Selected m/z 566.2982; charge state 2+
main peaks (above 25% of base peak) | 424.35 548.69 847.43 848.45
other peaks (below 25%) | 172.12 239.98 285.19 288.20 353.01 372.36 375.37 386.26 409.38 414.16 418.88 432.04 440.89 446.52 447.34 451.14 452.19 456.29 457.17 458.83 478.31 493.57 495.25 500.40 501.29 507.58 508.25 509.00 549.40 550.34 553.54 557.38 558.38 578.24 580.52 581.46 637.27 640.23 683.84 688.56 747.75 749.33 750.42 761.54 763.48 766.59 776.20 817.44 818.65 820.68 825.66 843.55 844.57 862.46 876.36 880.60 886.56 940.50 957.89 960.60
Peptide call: GNLPLT[+79.9663]PIAR [99%]
Molecular formula: C47H83N14O16P
Calculated monoisotopic mass: 1130.5849 Da
Backbone bonds with an ion: 6 of 9
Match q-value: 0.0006
Neutral mass: 1130.582 Da
Peak assignments:
172.12,b(2)
285.19,b(3)
424.35,y(7)²⁺
456.29,y(4)
457.17,y(4) 13C
495.25,b(5)
557.38,precursor-H2O²⁺
578.24,b(6)-H3PO4
637.27,y(5)
750.42,y(6)
847.43,y(7)
848.45,y(7) 13C
862.46,y(8)-H3PO4
886.56,b(8)
960.60,y(8)

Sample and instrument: Recorded for this sample: organism: Chlamydomonas reinhardtii; material: cells; genotype: wild type; medium: photoautotrophic, nitrogen-deficient, air with 5% CO2. Digested with trypsin. Instrument for these spectra: LTQ Orbitrap. Expect fragment mass errors of up to 0.5 m/z.